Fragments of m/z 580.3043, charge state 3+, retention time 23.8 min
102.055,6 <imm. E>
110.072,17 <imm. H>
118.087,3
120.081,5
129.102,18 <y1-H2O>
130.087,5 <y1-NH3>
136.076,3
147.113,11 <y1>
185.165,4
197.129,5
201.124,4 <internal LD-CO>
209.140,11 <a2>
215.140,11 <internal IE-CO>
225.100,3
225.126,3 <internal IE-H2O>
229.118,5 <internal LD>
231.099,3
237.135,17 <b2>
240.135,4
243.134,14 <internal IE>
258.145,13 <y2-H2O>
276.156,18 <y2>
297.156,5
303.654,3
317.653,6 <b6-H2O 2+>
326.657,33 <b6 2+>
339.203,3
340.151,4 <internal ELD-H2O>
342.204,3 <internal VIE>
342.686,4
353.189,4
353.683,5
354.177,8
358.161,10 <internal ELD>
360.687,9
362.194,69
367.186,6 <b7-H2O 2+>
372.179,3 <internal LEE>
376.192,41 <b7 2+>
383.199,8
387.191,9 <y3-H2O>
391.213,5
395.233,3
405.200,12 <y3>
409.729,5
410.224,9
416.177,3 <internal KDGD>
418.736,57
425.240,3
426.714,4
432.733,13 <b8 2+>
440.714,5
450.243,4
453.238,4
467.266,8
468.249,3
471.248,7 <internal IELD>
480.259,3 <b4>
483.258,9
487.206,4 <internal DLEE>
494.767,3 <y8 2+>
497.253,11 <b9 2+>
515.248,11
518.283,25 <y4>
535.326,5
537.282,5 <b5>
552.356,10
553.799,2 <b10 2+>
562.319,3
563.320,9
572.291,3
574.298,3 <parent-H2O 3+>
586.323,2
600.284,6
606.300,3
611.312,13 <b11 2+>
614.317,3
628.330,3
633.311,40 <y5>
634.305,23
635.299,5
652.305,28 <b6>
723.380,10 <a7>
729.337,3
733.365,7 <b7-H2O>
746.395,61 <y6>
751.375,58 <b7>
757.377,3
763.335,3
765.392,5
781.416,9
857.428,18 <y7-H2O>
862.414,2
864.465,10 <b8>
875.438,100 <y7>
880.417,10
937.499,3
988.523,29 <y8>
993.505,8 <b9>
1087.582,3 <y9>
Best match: HVKDGDVIELDLEEK
Probability: 99%
Close rivals: none found
Formula: C75H123N19O28
Error: +7.2 ppm
Cleavages seen: 12 of 14
Residues whose order the peaks leave open: H1-V2, K3-D4

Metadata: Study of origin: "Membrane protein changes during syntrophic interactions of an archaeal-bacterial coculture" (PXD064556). Species in the dataset: Nitratidesulfovibrio vulgaris str. Hildenborough and Methanococcus maripaludis S2. Sample conditions: treatment: monoculture; material: whole cells; medium: CCMA medium, anaerobic, 37 °C; time: stationary phase. Proteins were digested with trypsin. Fragmentation: HCD; instrument: Orbitrap Exploris 480.